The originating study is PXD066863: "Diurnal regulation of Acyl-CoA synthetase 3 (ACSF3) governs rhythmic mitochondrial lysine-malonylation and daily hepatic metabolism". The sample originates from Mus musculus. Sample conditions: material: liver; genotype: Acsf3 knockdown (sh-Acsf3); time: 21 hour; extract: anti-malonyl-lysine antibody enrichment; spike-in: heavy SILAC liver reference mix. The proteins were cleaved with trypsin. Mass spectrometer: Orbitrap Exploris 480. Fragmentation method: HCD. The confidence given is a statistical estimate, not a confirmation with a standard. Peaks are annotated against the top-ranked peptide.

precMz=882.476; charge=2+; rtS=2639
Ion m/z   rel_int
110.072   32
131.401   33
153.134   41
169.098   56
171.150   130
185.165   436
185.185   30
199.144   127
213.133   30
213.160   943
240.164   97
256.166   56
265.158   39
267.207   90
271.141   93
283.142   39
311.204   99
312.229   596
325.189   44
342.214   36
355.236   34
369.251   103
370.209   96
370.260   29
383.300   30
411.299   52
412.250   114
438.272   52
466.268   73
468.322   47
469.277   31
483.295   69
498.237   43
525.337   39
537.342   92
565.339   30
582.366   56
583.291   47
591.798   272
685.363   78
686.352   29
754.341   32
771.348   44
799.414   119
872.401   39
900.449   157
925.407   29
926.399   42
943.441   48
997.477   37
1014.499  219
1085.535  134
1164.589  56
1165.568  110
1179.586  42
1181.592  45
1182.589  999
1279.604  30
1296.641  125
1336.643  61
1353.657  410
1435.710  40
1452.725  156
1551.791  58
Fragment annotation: 153.134 = y1, 240.164 = y2, 311.204 = y3, 412.250 = y4, 525.337 = y5, 685.363 = y6, 799.414 = y7, 900.449 = y8, 1014.499 = y9, 1085.535 = y10, 1182.589 = y11, 591.798 = y11++, 1296.641 = y12, 1353.657 = y13, 1452.725 = y14, 1551.791 = y15, 213.160 = b2, 312.229 = b3, 411.299 = b4, 468.322 = b5, 582.366 = b6, 997.477 = y9-NH3, 1164.589 = y11-H2O, 1165.568 = y11-NH3, 583.291 = y11-NH3++, 1279.604 = y12-NH3, 1336.643 = y13-NH3, 565.339 = b6-NH3, 185.165 = a2, 383.300 = a4, 169.098 = int(PA), 171.150 = int(VV-CO), 199.144 = int(VV), 256.166 = int(VVG), 271.141 = int(VGN), 283.142 = int(NPA), 369.251 = int(IVVG), 370.209 = int(VVGN)
First choice: VIVVGNPANTNC[+57.0215]LTASK[+6.0201] - firm
Bonds covered: 15 of 16; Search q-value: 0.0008; Protein match: Malate dehydrogenase, cytoplasmic (Mdh1, P14152); Position in protein: 126-142; Taxon: Mus musculus; Residues whose order the peaks leave open: V1-I2